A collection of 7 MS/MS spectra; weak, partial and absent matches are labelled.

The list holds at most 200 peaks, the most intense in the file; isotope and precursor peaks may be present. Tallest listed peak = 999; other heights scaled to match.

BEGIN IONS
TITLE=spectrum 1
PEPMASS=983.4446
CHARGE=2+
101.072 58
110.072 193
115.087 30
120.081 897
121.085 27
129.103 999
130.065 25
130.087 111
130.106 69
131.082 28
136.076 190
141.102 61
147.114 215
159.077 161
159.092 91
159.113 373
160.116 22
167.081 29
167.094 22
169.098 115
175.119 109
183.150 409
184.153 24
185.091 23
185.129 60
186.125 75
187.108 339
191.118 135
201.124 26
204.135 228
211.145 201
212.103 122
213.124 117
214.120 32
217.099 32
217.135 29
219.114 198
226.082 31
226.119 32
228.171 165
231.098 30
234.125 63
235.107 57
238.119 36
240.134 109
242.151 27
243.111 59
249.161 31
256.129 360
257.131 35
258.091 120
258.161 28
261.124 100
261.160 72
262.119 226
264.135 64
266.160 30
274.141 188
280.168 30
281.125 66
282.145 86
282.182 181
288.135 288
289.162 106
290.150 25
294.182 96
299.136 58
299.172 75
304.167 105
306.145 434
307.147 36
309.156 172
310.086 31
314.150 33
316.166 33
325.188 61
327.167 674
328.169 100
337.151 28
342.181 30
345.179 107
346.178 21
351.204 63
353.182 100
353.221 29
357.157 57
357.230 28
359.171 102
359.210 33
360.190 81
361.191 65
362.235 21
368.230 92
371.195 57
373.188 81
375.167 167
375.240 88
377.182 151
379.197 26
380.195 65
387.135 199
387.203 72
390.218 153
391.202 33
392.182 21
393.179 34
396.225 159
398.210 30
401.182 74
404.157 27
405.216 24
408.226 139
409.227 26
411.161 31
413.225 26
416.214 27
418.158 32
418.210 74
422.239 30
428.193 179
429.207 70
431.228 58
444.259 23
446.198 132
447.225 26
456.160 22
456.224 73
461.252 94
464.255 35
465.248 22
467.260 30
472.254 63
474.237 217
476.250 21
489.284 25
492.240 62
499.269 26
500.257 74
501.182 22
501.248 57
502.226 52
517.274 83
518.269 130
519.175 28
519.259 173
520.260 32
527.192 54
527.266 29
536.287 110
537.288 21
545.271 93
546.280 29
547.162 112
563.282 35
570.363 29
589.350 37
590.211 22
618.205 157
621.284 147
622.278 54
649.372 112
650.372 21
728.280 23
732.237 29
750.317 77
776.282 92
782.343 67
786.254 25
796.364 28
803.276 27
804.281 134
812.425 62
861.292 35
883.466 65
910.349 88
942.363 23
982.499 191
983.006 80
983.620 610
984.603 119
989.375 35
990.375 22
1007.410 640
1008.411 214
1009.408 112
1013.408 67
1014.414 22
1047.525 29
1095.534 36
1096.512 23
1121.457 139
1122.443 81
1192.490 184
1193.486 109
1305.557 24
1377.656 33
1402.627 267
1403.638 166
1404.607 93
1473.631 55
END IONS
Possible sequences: {"SVSAFAPIANPC(+57.02)EC(+57.02)AWGK at M+1": 0.90}
PTMs: carbamidomethylation on C12 and carbamidomethylation on C14; Elemental formula: C86H129N23O26S2; Calculated monoisotopic mass: 1963.8921 Da; Intensity explained: 49%; Backbone bonds with an ion: 13 of 17
Fragment assignments: y1 147.114; y2 204.135; y3 390.218; y4 461.252; y5 621.284; y7 910.349; y8 1007.410; y9 1121.457; y10 1192.490; y12 1402.627; b2 187.108; b3 274.141; b4 345.179; b6 563.282; y1-H2O 129.103; y1-NH3 130.087; y2-H2O 186.125; y3-NH3 373.188; b2-H2O 169.098; b3-H2O 256.129; b4-H2O 327.167; b5-H2O 474.237; b6-H2O 545.271; a2 159.113; int API 282.182; int SAF-H2O 288.135; int AFA 290.150; int IAN 299.172; int SAF 306.145; int FAP 316.166; int APIA 353.221; int SAFA 377.182; int PC(+57.02)E 387.135; int AFAP 387.203; int PIAN 396.225; int VSAF 405.216; int C(+57.02)AW 418.158; int PC(+57.02)EC(+57.02) 547.162; int PC(+57.02)EC(+57.02)A 618.205; int PC(+57.02)EC(+57.02)AW 804.281; immonium F 120.081; immonium W 159.092; immonium F isotope 121.085; y1-H2O isotope 130.106; a2 isotope 160.116; b3-H2O isotope 257.131; int SAF isotope 307.147; b4-H2O isotope 328.169; y8 isotope 1008.411; y8 2nd isotope 1009.408; y10 isotope 1193.486; y12 isotope 1403.638

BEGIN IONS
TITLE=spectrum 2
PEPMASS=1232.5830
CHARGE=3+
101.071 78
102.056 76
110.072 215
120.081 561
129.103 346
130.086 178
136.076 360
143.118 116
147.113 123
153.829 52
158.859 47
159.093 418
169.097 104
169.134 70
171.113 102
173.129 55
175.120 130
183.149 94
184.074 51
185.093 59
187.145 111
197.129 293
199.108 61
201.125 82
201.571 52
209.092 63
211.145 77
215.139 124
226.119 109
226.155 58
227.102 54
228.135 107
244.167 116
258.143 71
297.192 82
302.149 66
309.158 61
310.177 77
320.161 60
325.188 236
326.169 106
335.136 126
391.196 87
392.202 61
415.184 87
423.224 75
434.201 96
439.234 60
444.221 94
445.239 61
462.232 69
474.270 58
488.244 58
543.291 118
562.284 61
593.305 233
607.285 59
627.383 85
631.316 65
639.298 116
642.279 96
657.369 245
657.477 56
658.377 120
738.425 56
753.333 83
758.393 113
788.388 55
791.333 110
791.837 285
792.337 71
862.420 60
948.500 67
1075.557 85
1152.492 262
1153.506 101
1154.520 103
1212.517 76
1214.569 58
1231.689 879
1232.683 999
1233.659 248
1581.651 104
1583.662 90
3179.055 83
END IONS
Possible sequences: {"LTESGLSITEWRPVTGSLWPGSQEEWESEFEK at M+1": 0.55}
Fragment assignments: y1 147.113; y3 423.224; y5 639.298; y9 1212.517; y13 1581.651; y13++ 791.333; b2 215.139; b5 488.244; y1-H2O 129.103; y1-NH3 130.086; y2-H2O 258.143; b2-H2O 197.129; b3-H2O 326.169; a2 187.145; int GSLW 444.221; immonium Q 101.071; immonium E 102.056; immonium F 120.081; immonium W 159.093; y13++ isotope 791.837; y13++ 2nd isotope 792.337

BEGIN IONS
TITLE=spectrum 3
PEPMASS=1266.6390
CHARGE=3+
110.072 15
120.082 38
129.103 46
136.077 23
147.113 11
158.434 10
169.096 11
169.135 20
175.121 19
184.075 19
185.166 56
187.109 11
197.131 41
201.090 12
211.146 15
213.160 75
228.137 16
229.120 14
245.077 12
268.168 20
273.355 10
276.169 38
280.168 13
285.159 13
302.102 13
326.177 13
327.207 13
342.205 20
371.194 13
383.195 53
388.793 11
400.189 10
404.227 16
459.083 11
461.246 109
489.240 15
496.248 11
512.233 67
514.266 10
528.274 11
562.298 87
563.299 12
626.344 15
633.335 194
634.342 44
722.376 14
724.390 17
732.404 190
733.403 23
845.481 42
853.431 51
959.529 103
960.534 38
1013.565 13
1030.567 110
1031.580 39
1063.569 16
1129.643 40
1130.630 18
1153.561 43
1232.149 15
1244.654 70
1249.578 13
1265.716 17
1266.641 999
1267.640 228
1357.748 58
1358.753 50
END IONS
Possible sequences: {"IVEPVADEPIYDAEGNLVDDEGVLDVANIVATGQTR at M+1": 0.90, "IVEPVADEPIYDAEGN(+0.98)LVDDEGVLDVANIVATGQTR": 0.05}
PTMs: none; Elemental formula: C164H262N42O61; Calculated monoisotopic mass: 3795.8691 Da; Intensity explained: 51%; Backbone bonds with an ion: 18 of 35
Fragment assignments for the first candidate: y1 175.121; y2 276.169; y3 404.227; y4 461.246; y5 562.298; y6 633.335; y7 732.404; y8 845.481; y9 959.529; y10 1030.567; y11 1129.643; y12 1244.654; y13 1357.748; b2 213.160; b3 342.205; b7 724.390; b8 853.431; b10 1063.569; a2 185.166; int PV-CO 169.135; int PV 197.131; int PI 211.146; int NL 228.137; int VE 229.120; int DE 245.077; int PVA 268.168; int GNL 285.159; int DEG 302.102; int PVAD 383.195; int PVADE 512.233; immonium Y 136.077; y5 isotope 563.299; y6 isotope 634.342; y7 isotope 733.403; y9 isotope 960.534; y13 isotope 1358.753

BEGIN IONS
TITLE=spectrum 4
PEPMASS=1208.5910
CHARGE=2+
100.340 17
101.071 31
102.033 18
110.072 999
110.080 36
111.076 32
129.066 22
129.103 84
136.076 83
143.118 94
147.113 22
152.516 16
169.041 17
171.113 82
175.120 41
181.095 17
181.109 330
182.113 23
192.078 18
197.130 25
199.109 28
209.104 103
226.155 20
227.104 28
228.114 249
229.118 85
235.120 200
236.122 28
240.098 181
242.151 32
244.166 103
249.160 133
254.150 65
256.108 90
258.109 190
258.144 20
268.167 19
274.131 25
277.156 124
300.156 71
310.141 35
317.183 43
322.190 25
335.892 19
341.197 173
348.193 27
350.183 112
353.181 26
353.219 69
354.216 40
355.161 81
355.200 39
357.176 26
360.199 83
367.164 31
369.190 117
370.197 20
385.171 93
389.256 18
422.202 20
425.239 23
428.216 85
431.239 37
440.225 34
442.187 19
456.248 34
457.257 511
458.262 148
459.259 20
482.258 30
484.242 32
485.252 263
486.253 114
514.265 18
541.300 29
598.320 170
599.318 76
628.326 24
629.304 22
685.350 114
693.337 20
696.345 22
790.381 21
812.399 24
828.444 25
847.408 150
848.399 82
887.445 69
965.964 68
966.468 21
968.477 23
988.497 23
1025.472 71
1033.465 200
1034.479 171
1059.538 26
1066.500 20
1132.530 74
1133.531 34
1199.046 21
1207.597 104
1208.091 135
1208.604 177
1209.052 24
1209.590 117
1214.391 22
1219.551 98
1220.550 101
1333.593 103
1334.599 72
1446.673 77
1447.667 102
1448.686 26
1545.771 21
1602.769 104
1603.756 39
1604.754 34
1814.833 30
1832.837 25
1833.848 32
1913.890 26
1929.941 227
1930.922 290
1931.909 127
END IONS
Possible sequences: {"YLAHPTEGVLNSVGEGGSNTAGAGR at M+2": 0.99}
PTMs: none; Elemental formula: C101H160N32O37; Calculated monoisotopic mass: 2413.1622 Da; Intensity explained: 46%; Backbone bonds with an ion: 16 of 24
Fragment assignments: y1 175.120; y4 360.199; y5 431.239; y9 790.381; y10 847.408; y12 1033.465; y13 1132.530; y14 1219.551; y15 1333.593; y16 1446.673; y17 1545.771; y18 1602.769; y20 1832.837; y21 1929.941; b2 277.156; b3 348.193; b4 485.252; b7 812.399; b9 968.477; y6-H2O 514.265; y7-H2O 628.326; y7-NH3 629.304; y20-H2O 1814.833; y22-NH3++ 1025.472; a2 249.160; a4 457.257; p++ 1207.597; int LAH 322.190; int PTEG 385.171; int PTEGV 484.242; immonium H 110.072; immonium Y 136.076; immonium H isotope 111.076; a4 isotope 458.262; b4 isotope 486.253; y13 isotope 1133.531; p++ isotope 1208.091; y14 isotope 1220.550; y15 isotope 1334.599; y16 isotope 1447.667; y20 isotope 1833.848

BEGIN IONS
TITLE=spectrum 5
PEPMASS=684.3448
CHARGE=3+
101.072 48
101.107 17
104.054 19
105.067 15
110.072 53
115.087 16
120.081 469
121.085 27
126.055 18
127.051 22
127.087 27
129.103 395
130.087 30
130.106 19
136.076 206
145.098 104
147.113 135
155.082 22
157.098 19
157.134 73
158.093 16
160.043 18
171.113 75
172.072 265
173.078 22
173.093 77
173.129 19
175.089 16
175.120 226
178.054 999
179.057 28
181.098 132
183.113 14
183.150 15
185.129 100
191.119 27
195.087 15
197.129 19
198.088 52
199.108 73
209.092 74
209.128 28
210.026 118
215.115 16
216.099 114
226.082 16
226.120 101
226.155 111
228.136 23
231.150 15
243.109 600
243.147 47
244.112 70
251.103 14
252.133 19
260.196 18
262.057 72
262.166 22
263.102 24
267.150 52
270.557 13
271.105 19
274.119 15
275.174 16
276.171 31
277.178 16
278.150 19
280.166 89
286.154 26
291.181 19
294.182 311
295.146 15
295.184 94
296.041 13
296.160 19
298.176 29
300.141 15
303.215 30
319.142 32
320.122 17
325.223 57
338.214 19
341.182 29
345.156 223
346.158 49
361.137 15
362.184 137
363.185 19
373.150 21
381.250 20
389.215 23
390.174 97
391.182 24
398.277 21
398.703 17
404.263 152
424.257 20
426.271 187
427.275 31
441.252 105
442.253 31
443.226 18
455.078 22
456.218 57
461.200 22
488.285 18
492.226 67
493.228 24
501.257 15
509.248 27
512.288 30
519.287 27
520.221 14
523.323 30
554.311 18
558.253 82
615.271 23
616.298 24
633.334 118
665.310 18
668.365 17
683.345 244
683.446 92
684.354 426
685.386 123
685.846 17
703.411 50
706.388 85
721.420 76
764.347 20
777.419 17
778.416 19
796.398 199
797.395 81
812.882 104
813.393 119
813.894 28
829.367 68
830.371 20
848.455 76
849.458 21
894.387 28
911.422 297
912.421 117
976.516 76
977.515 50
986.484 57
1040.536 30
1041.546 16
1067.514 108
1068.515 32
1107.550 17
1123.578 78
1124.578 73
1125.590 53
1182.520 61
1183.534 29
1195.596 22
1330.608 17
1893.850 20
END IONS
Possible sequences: {"KPTVPPTFDGVDYNDTKR at M+1": 0.99}
PTMs: none; Elemental formula: C91H140N24O30; Calculated monoisotopic mass: 2049.0167 Da; Intensity explained: 33%; Backbone bonds with an ion: 14 of 17
Fragment assignments: y1 175.120; y2 303.215; y3 404.263; y4 519.287; y5 633.334; y6 796.398; y6++ 398.703; y7 911.422; y7++ 456.218; y9 1067.514; y10 1182.520; y11++ 665.310; y13++ 764.347; y14++ 812.882; b2 226.155; b4 426.271; b5 523.323; b5++ 262.166; b7 721.420; b10 1040.536; y1-NH3 158.093; y5-NH3 616.298; y7-NH3 894.387; b2-NH3 209.128; b2-NH3++ 105.067; b7-H2O 703.411; a1 101.107; a4 398.277; int PPT-H2O 278.150; int PTV-H2O 280.166; int VPP 294.182; int PPT 296.160; int PTV 298.176; int FDG 320.122; int PPTF 443.226; int PTFD 461.200; int PPTFD 558.253; immonium F 120.081; immonium Y 136.076; immonium F isotope 121.085; int VPP isotope 295.184; b4 isotope 427.275; y6 isotope 797.395; y7 isotope 912.421; b10 isotope 1041.546; y9 isotope 1068.515

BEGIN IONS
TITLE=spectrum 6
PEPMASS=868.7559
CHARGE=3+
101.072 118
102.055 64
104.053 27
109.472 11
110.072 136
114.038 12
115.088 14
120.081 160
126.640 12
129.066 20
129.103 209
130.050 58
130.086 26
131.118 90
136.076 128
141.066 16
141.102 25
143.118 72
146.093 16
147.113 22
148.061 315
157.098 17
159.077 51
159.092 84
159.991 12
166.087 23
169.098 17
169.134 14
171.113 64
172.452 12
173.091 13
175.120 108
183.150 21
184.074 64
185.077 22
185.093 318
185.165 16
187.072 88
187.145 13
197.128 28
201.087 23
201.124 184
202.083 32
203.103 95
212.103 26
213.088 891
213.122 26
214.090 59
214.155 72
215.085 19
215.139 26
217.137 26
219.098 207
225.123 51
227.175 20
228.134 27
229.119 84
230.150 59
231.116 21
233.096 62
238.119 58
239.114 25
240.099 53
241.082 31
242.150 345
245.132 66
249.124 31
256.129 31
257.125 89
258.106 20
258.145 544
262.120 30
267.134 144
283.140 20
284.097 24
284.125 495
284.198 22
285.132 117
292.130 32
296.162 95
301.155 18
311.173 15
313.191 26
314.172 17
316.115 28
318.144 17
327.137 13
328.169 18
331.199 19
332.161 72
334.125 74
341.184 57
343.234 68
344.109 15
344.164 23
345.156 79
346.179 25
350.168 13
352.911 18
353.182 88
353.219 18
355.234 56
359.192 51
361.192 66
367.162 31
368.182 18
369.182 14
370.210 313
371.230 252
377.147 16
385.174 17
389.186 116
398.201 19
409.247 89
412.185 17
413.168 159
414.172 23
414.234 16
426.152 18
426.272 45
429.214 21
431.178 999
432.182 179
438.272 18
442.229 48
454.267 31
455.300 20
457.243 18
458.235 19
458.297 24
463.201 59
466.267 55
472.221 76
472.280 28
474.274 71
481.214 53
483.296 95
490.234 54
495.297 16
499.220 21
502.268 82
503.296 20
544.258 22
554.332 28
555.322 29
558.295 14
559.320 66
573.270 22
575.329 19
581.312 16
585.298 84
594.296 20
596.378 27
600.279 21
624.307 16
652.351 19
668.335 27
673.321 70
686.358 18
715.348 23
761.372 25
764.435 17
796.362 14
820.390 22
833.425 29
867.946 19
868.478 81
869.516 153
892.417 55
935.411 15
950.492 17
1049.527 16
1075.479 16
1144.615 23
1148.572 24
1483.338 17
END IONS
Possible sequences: {"IQQILANWDKYQEEGVSGIPDAE at M+1": 0.40, "IQQILAN(+0.98)WDKYQEEGVSGIPDAE": 0.40, "IQQILANWDKYQ(+0.98)EEGVSGIPDAE": 0.10}
Fragment assignments for the first candidate: y1 148.061; y2 219.098; y3 334.125; y4 431.178; y5 544.258; b2 242.150; b3 370.210; b4 483.296; b5 596.378; y1-H2O 130.050; y2-H2O 201.087; y3-H2O 316.115; y4-H2O 413.168; b2-NH3 225.123; b3-NH3 353.182; b4-NH3 466.267; b7-NH3 764.435; a2 214.155; a4 455.300; int SGI 258.145; int PDA 284.125; int QIL 355.234; int QILA 426.272; immonium Q 101.072; immonium E 102.055; immonium Y 136.076; immonium W 159.092; y4-H2O isotope 414.172; y4 isotope 432.182

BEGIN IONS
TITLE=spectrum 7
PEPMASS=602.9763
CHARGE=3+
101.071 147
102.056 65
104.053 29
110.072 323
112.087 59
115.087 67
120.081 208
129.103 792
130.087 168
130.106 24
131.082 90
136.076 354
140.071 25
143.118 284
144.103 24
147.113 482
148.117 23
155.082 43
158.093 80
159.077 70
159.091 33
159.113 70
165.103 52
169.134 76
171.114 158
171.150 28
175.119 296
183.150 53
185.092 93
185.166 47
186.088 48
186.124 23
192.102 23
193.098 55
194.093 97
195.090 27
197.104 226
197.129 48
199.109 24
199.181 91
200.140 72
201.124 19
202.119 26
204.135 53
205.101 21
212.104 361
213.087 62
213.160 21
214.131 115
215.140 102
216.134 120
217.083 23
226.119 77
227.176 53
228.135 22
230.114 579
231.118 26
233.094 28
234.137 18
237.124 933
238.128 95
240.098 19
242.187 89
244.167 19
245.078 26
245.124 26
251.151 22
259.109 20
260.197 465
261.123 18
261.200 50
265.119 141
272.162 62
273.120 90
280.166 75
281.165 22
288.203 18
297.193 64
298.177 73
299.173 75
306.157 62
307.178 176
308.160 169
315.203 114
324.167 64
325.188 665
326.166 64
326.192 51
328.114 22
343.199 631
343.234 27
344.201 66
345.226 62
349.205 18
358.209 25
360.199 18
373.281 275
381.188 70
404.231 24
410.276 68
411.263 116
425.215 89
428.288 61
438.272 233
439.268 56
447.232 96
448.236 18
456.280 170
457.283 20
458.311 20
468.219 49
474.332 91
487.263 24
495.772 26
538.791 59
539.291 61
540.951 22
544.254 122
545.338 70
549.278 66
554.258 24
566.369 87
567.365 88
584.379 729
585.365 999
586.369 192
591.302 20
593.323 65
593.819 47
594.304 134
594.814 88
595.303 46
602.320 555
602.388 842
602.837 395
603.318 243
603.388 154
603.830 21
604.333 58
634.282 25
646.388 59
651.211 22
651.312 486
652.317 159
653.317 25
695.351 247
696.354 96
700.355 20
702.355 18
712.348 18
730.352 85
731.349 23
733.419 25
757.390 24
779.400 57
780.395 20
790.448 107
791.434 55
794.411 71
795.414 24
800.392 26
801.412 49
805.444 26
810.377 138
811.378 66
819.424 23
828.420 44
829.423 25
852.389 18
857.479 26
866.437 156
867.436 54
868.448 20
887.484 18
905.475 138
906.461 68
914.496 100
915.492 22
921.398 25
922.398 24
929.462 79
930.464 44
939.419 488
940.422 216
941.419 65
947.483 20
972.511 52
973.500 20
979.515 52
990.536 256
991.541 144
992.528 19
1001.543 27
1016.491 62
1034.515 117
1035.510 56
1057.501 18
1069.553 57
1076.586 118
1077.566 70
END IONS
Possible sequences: {"SVHGSVYPLSKPEYSR at M+1": 0.90}
PTMs: none; Elemental formula: C81H124N22O25; Calculated monoisotopic mass: 1804.9108 Da; Intensity explained: 13%; Backbone bonds with an ion: 11 of 15
Fragment assignments: y1 175.119; y3 425.215; y4 554.258; y5 651.312; y6 779.400; y7 866.437; y8 979.515; y9++ 538.791; b3 324.167; b4 381.188; b5 468.219; b7 730.352; y1-NH3 158.093; y2-NH3 245.124; y5-NH3 634.282; y14-H2O++ 801.412; b3-H2O 306.157; b6-H2O 549.278; b7-H2O 712.348; a2 159.113; a7 702.355; immonium E 102.056; immonium H 110.072; immonium R-NH3 112.087; immonium Y 136.076; y9++ isotope 539.291; y5 isotope 652.317; y5 2nd isotope 653.317; b7 isotope 731.349; y7 isotope 867.436

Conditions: Organism(s): Neurospora crassa. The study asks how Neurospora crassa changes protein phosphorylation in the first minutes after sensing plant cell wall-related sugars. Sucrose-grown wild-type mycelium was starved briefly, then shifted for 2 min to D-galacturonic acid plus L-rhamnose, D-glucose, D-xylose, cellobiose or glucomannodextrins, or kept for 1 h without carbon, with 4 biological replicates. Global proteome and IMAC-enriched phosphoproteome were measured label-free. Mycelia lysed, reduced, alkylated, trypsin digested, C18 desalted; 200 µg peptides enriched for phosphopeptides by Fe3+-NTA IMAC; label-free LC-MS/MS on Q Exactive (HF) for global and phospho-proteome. Sample conditions: strain: FGSC 2489; genotype: wild type; medium: Vogel's salts, pre-grown on 2% sucrose; treatment: cellobiose; dose: 0.5%; time: 2 minute. The protease used was trypsin.